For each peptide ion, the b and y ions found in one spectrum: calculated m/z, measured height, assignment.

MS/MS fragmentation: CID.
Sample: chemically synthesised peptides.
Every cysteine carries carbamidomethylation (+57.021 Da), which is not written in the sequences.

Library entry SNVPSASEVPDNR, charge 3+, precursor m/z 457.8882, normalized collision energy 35
```
m/z 145.085 (I 1) "y2^2"
m/z 175.119 (I 3) "y1"
m/z 202.082 (I 6) "b2"
m/z 251.124 (I 53) "y4^2"
m/z 289.162 (I 5) "y2"
m/z 301.151 (I 22) "b3"
m/z 365.180 (I 2) "y6^2"
m/z 398.203 (I 1) "b4"
m/z 404.189 (I 9) "y3"
m/z 408.696 (I 8) "y7^2"
m/z 444.215 (I 6) "y8^2"
m/z 485.235 (I 3) "b5"
m/z 487.731 (I 1) "y9^2"
m/z 501.242 (I 100) "y4"
m/z 536.257 (I 38) "y10^2"
m/z 556.273 (I 5) "b6"
m/z 585.791 (I 16) "y11^2"
m/z 600.310 (I 6) "y5"
m/z 643.305 (I 2) "b7"
m/z 729.353 (I 1) "y6"
m/z 772.347 (I 10) "b8"
m/z 816.385 (I 1) "y7"
m/z 871.416 (I 14) "b9"
m/z 887.422 (I 1) "y8"
```

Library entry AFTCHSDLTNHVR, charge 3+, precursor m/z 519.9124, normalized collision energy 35
```
m/z 175.119 (I 3) "y1"
m/z 206.127 (I 1) "y3^2"
m/z 219.113 (I 5) "b2"
m/z 263.148 (I 2) "y4^2"
m/z 274.187 (I 3) "y2"
m/z 313.672 (I 4) "y5^2"
m/z 320.160 (I 2) "b3"
m/z 370.214 (I 26) "y6^2"
m/z 411.246 (I 5) "y3"
m/z 427.728 (I 2) "y7^2"
m/z 466.700 (I 2) "b8^2"
m/z 471.244 (I 6) "y8^2"
m/z 480.191 (I 1) "b4"
m/z 517.224 (I 1) "b9^2"
m/z 525.289 (I 6) "y4"
m/z 539.773 (I 16) "y9^2"
m/z 574.245 (I 1) "b10^2"
m/z 617.250 (I 2) "b5"
m/z 619.788 (I 18) "y10^2"
m/z 626.337 (I 6) "y5"
m/z 642.775 (I 3) "b11^2"
m/z 670.312 (I 100) "y11^2"
m/z 692.309 (I 4) "b12^2"
m/z 704.282 (I 1) "b6"
m/z 739.421 (I 2) "y6"
m/z 743.846 (I 7) "y12^2"
m/z 819.309 (I 10) "b7"
m/z 854.448 (I 1) "y7"
m/z 932.393 (I 2) "b8"
m/z 941.480 (I 1) "y8"
m/z 1033.441 (I 1) "b9"
m/z 1078.539 (I 1) "y9"
m/z 1147.484 (I 1) "b10"
```

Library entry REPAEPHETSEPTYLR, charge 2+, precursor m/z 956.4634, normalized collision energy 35
```
m/z 286.151 (I 5) "b2"
m/z 288.203 (I 1) "y2"
m/z 383.204 (I 1) "b3"
m/z 451.266 (I 2) "y3"
m/z 454.241 (I 6) "b4"
m/z 524.246 (I 3) "b9^2"
m/z 548.269 (I 1) "y9^2"
m/z 552.314 (I 1) "y4"
m/z 567.762 (I 2) "b10^2"
m/z 583.283 (I 58) "b5"
m/z 616.799 (I 1) "y10^2"
m/z 632.284 (I 16) "b11^2"
m/z 649.367 (I 71) "y5"
m/z 665.325 (I 5) "y11^2"
m/z 680.336 (I 2) "b6"
m/z 680.810 (I 2) "b12^2"
m/z 731.334 (I 3) "b13^2"
m/z 765.365 (I 1) "y13^2"
m/z 778.409 (I 3) "y6"
m/z 812.866 (I 5) "b14^2"
m/z 813.892 (I 8) "y14^2"
m/z 817.395 (I 8) "b7"
m/z 865.441 (I 6) "y7"
m/z 869.408 (I 13) "b15^2"
m/z 878.413 (I 1) "y15^2"
m/z 946.438 (I 28) "b8"
m/z 966.489 (I 30) "y8"
m/z 1047.485 (I 2) "b9"
m/z 1095.532 (I 7) "y9"
m/z 1134.517 (I 3) "b10"
m/z 1232.591 (I 2) "y10"
m/z 1263.560 (I 73) "b11"
m/z 1329.643 (I 100) "y11"
m/z 1360.613 (I 1) "b12"
m/z 1458.686 (I 3) "y12"
m/z 1461.661 (I 2) "b13"
m/z 1529.723 (I 2) "y13"
m/z 1624.724 (I 2) "b14"
m/z 1626.776 (I 33) "y14"
m/z 1737.808 (I 16) "b15"
m/z 1755.818 (I 4) "y15"
```

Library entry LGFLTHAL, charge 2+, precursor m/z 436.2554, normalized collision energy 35
```
m/z 132.102 (I 4) "y1"
m/z 171.113 (I 31) "b2"
m/z 203.139 (I 5) "y2"
m/z 221.126 (I 1) "y4^2"
m/z 277.668 (I 1) "y5^2"
m/z 318.181 (I 64) "b3"
m/z 335.190 (I 2) "b6^2"
m/z 340.198 (I 17) "y3"
m/z 351.203 (I 86) "y6^2"
m/z 370.708 (I 18) "b7^2"
m/z 379.713 (I 12) "y7^2"
m/z 431.265 (I 1) "b4"
m/z 441.246 (I 23) "y4"
m/z 532.313 (I 5) "b5"
m/z 554.330 (I 89) "y5"
m/z 669.372 (I 10) "b6"
m/z 701.398 (I 100) "y6"
m/z 740.409 (I 15) "b7"
m/z 758.420 (I 61) "y7"
```

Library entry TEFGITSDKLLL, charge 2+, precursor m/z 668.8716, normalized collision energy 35
```
m/z 231.098 (I 7) "b2"
m/z 245.186 (I 13) "y2"
m/z 344.716 (I 1) "y6^2"
m/z 358.270 (I 1) "y3"
m/z 378.166 (I 4) "b3"
m/z 395.239 (I 1) "y7^2"
m/z 435.187 (I 4) "b4"
m/z 451.781 (I 1) "y8^2"
m/z 480.292 (I 1) "y9^2"
m/z 486.365 (I 3) "y4"
m/z 490.240 (I 1) "b9^2"
m/z 546.782 (I 28) "b10^2"
m/z 548.271 (I 21) "b5"
m/z 553.826 (I 16) "y10^2"
m/z 601.392 (I 5) "y5"
m/z 603.324 (I 100) "b11^2"
m/z 618.348 (I 1) "y11^2"
m/z 649.319 (I 7) "b6"
m/z 688.424 (I 12) "y6"
m/z 736.351 (I 2) "b7"
m/z 789.472 (I 40) "y7"
m/z 851.378 (I 3) "b8"
m/z 902.556 (I 4) "y8"
m/z 959.577 (I 9) "y9"
m/z 979.473 (I 8) "b9"
m/z 1092.557 (I 64) "b10"
m/z 1106.646 (I 12) "y10"
m/z 1205.641 (I 15) "b11"
m/z 1235.688 (I 1) "y11"
```

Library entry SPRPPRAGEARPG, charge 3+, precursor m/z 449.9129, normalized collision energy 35
```
m/z 165.100 (I 1) "y3^2"
m/z 171.100 (I 1) "b3^2"
m/z 173.092 (I 20) "y2"
m/z 185.092 (I 5) "b2"
m/z 219.627 (I 1) "b4^2"
m/z 265.140 (I 1) "y5^2"
m/z 268.153 (I 1) "b5^2"
m/z 329.169 (I 7) "y7^2"
m/z 329.193 (I 7) "y3"
m/z 341.193 (I 14) "b3"
m/z 346.204 (I 27) "b6^2"
m/z 400.230 (I 47) "y4"
m/z 407.220 (I 6) "y8^2"
m/z 410.233 (I 17) "b8^2"
m/z 438.246 (I 52) "b4"
m/z 455.746 (I 4) "y9^2"
m/z 474.754 (I 35) "b9^2"
m/z 504.273 (I 100) "y10^2"
m/z 510.273 (I 15) "b10^2"
m/z 529.273 (I 8) "y5"
m/z 582.323 (I 5) "y11^2"
m/z 586.294 (I 23) "y6"
m/z 588.323 (I 11) "b11^2"
m/z 636.850 (I 3) "b12^2"
m/z 657.331 (I 31) "y7"
m/z 691.400 (I 1) "b6"
m/z 762.437 (I 1) "b7"
m/z 813.433 (I 1) "y8"
m/z 819.458 (I 2) "b8"
m/z 948.501 (I 1) "b9"
m/z 1007.538 (I 1) "y10"
m/z 1019.538 (I 1) "b10"
```